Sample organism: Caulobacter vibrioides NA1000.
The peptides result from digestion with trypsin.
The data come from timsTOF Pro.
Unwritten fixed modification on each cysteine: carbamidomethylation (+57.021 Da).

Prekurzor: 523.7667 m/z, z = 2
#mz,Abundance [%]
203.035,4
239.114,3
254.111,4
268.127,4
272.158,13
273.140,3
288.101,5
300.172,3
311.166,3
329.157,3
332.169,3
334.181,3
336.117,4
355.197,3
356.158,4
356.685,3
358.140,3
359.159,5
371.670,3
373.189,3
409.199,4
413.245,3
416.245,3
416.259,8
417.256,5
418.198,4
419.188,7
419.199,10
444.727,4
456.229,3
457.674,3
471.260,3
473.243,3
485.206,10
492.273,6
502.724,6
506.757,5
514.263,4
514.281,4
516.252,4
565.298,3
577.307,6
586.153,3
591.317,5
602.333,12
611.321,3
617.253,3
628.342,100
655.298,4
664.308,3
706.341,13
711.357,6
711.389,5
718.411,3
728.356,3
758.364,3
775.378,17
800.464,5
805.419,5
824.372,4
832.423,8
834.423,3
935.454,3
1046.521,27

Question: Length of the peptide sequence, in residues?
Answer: It has 10 residues.

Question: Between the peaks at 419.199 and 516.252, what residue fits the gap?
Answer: Subtraction gives 97.053, which matches the residue mass of proline (P) (97.053).

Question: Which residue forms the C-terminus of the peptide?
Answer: R = arginine.

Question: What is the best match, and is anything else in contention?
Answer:
#1 TGLM[Oxidation]PDVAAR (98%)

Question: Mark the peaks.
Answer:
- y6, 628.342
- prec, 1046.521
- y7, 775.378
- b3, 272.158
- b4, 419.199
- y4, 416.259
- b5, 516.252
- y5-NH3, 514.263
- y8++, 444.727
- y7-NH3, 758.364
- y9++, 473.243
- y6-NH3, 611.321
- y3-NH3, 300.172
- b4-CH4SO, 355.197

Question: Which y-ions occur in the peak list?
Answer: y4, y6, y7, y8 and y9.

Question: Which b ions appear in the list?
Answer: b3, b4 and b5.

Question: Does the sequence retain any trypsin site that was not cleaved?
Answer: The peptide contains none.

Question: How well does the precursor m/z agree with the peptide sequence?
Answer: The calculated m/z is 523.7686, so the error is -3.6 ppm.